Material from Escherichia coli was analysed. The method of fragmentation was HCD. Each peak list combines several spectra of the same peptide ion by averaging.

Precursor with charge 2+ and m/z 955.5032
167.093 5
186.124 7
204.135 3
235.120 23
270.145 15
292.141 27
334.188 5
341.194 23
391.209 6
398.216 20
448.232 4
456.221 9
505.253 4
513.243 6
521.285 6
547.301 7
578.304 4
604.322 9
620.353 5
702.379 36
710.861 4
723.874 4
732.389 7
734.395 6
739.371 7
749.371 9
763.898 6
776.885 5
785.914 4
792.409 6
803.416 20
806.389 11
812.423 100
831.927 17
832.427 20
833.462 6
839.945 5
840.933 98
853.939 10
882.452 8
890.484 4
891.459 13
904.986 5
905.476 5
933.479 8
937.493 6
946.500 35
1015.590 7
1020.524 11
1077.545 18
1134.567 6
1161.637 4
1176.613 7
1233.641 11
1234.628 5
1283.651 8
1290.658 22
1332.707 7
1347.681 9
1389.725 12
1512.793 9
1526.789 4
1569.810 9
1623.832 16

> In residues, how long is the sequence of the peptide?
Residue count: 17.

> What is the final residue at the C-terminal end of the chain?
Lysine (K).

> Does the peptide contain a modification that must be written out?
Yes; a diglycine remnant of ubiquitin on T9.

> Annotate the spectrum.
204.135 y2 | 341.194 y3 | 456.221 y4 | 749.371 y7 | 1077.545 y9 | 1134.567 y10 | 1233.641 y11 | 1347.681 y12 | 723.874 y13++ | 792.409 y14++ | 840.933 y15++ | 904.986 y16++ | 833.462 b8 | 1161.637 b10 | 1569.810 b14 | 853.939 b15++ | 882.452 b16++ | 186.124 y2-H2O | 831.927 y15-H2O++ | 832.427 y15-NH3++ | 946.500 p-H2O++ | 334.188 PHV internal | 448.232 PHVN internal | 547.301 PHVNV internal | 604.322 PHVNVG internal | 905.476 y16++ isotope | 1234.628 y11 isotope

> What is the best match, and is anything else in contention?
  TKPHVNVGT(gg)IGHVDHGK	0.99

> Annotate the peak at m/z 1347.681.
m/z 1347.681 is labelled y12, which refers to the last 12 residues (NVGTIGHVDHGK), charge 1+.